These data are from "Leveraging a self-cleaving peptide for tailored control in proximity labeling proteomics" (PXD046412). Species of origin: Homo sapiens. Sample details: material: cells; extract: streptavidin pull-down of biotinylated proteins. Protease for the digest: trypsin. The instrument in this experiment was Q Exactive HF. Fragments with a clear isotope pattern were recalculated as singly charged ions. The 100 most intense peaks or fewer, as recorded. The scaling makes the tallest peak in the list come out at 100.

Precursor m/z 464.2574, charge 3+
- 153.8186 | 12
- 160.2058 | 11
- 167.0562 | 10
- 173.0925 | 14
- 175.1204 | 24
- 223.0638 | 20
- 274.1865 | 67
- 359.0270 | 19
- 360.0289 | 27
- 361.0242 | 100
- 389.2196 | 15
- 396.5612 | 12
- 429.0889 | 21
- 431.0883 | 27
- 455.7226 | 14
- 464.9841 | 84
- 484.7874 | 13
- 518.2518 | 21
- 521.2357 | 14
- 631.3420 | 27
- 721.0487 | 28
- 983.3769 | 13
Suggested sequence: AEVLSFILEDVR, 0.90
Modified residues: none
Chemical formula: C63H103N15O20
Share of listed intensity explained: 28%
Cleavages seen: 5 of 11
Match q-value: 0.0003
Ion assignments: 175.1204 = y1; 274.1865 = y2; 389.2196 = y3; 518.2518 = y4; 631.3420 = y5; 173.0925 = a2